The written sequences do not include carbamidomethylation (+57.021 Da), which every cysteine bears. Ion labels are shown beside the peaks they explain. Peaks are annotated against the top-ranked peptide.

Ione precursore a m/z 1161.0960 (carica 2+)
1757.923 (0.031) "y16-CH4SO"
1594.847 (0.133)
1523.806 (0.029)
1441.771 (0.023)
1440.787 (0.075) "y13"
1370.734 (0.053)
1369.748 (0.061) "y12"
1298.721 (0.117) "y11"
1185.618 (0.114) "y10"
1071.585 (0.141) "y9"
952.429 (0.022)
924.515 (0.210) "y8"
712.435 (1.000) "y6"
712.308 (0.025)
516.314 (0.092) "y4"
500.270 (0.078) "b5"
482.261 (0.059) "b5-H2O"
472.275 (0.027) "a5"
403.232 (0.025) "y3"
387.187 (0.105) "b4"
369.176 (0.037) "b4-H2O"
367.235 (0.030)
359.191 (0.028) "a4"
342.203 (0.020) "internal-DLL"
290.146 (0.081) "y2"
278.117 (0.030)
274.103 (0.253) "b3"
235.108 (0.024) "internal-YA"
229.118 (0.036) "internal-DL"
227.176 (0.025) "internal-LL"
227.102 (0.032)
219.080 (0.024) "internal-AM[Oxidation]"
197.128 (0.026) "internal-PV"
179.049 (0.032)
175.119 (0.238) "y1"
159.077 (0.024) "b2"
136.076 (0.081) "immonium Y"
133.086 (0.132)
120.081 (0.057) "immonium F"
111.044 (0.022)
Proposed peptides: {"SADLLYAM[Oxidation]AALNFPDPVLLDR": "99%"}
Modifications: oxidation on M8; Elemental formula: C105H165N25O32S; Monoisotopic mass: 2320.1773 Da; Precursor neutral mass: 2320.177 Da

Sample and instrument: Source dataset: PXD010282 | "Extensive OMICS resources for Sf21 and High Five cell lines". Organisms in this study: Spodoptera frugiperda and Trichoplusia ni. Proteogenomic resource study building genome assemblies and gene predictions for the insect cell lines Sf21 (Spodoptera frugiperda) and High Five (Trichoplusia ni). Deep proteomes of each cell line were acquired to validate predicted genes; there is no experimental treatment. Experimental condition: strain: Sf21; material: cells; extract: tryptic peptides, high pH reversed-phase prefractionated; method: MaxQuant Andromeda peak list, HCD FTMS. Cleaved with trypsin. Note that fragments of known charge are reported as if singly charged.